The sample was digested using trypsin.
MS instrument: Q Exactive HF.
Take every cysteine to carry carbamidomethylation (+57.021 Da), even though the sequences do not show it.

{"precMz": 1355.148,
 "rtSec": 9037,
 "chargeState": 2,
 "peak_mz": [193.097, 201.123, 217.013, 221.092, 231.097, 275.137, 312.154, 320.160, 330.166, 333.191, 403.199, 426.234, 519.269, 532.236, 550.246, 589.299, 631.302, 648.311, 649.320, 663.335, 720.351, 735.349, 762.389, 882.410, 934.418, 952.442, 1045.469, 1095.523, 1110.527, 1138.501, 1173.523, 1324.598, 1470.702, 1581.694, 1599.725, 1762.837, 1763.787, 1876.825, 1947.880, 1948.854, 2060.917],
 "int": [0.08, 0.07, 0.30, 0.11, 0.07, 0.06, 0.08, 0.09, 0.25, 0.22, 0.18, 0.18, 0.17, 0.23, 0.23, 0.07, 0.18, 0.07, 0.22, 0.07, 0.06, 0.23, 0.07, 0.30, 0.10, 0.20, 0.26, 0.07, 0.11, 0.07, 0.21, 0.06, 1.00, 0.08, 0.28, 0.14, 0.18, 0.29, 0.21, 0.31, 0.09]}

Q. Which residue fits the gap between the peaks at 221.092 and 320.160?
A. Observed 99.068, residue mass 99.068, matched to valine (V).

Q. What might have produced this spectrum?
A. GYVTEVLANYEPSLQYFSEWWK
Probability correct: 0.99

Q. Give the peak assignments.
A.
333.191  y2
519.269  y3
648.311  y4
735.349  y5
882.410  y6
1045.469  y7
1173.523  y8
1470.702  y11
1599.725  y12
1762.837  y13
1876.825  y14
1947.880  y15
221.092  b2
320.160  b3
550.246  b5
649.320  b6
762.389  b7
1110.527  b10
403.199  b4-H2O
532.236  b5-H2O
631.302  b6-H2O
193.097  a2
201.123  int(VT)
231.097  int(TE)
312.154  int(VTE-H2O)
330.166  int(VTE)
426.234  int(PSLQ)
589.299  int(PSLQY)

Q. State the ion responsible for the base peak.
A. Ion: y11. m/z: 1470.702. Corresponds to the last 11 residues (PSLQYFSEWWK), charge 1+.

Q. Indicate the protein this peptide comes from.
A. Glucose-6-phosphate isomerase (pgi, Q9X670), residues 265 to 286.

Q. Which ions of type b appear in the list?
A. b2, b3, b5, b6, b7 and b10.

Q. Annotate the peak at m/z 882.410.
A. The ion at m/z 882.410 is y6, corresponding to the last 6 residues (FSEWWK), charge 1+.